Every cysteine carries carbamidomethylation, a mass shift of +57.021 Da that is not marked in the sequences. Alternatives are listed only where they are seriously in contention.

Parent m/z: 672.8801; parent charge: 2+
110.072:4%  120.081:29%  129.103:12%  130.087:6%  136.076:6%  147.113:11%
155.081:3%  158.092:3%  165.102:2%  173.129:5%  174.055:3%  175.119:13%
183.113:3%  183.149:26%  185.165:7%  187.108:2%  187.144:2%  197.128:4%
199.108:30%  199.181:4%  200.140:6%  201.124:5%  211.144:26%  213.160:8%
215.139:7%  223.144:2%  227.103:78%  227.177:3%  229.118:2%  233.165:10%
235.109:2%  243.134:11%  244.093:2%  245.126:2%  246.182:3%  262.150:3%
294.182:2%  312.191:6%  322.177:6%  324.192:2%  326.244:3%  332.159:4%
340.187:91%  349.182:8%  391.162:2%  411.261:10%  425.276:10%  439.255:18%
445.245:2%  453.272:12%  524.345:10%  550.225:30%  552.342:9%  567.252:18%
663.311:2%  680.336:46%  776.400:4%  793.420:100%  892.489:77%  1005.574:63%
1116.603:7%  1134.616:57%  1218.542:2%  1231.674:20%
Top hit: LPELVLLW[+31.9898]SSR (confidence 90%)
Mods: dioxidation on W8
Formula: C62H101N15O18
Monoisotopic mass: 1343.7449 Da
Precursor mass error: +0.6 ppm
Share of listed intensity explained: 85%
Source protein: Beta-hexosaminidase (fdl, B1P868)
Residues whose order the peaks leave open: none
Annotated peaks: 158.092 -> y1-NH3, 175.119 -> y1, 183.149 -> a2, 185.165 -> int(LV-CO), 199.108 -> int(PE-CO), 199.181 -> int(LL-CO), 211.144 -> b2, 213.160 -> int(LV), 215.139 -> int(EL-CO), 227.103 -> int(PE), 227.177 -> int(LL), 243.134 -> int(EL), 245.126 -> y2-NH3, 262.150 -> y2, 312.191 -> a3, 322.177 -> b3-H2O, 326.244 -> int(LVL), 332.159 -> y3-NH3, 340.187 -> b3, 349.182 -> y3, 425.276 -> a4, 439.255 -> int(PELV), 445.245 -> int(LLW[+31.9898]), 453.272 -> b4, 524.345 -> a5, 550.225 -> y4-NH3, 552.342 -> b5, 567.252 -> y4, 663.311 -> y5-NH3, 680.336 -> y5, 776.400 -> y6-NH3, 793.420 -> y6, 892.489 -> y7, 1005.574 -> y8, 1116.603 -> y9-H2O, 1134.616 -> y9, 1231.674 -> y10

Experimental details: Species listed for the study: Spodoptera frugiperda and Trichoplusia ni. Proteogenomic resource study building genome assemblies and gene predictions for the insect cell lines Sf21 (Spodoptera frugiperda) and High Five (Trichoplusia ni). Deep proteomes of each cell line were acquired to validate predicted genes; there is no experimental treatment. The peptides come from proteins digested with trypsin. The software merged each recognised isotope cluster into one peak at charge 1.